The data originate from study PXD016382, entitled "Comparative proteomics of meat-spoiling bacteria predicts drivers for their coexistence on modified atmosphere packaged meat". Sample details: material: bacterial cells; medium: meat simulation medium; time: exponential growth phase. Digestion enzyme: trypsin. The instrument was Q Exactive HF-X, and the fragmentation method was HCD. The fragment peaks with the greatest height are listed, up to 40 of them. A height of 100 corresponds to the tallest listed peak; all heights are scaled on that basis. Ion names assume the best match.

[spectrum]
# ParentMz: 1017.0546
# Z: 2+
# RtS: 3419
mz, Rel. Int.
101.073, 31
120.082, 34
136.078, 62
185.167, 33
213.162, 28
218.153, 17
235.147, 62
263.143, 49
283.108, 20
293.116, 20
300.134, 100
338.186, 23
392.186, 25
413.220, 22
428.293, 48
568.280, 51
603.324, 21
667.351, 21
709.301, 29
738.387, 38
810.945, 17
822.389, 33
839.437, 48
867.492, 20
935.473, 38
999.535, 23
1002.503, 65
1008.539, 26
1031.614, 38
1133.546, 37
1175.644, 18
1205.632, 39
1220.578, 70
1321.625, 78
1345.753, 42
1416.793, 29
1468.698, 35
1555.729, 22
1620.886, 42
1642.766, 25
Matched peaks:
y2: 218.153
y4: 428.293
y10: 1175.644
y12: 1345.753
y13: 1416.793
y15: 1620.886
y15++: 810.945
y16++: 867.492
b3: 300.134
b4: 413.220
b3-NH3: 283.108
p-NH3++: 1008.539
Q immonium: 101.073
F immonium: 120.082
Ranking:
#1 NGQIGFAGLDVFKEEPLAK - strong
Modified residues: none
Elemental formula: C93H145N23O28
Monoisotopic mass: 2032.0629 Da
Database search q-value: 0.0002
Organism: Carnobacterium maltaromaticum
Precursor neutral mass: 2032.095 Da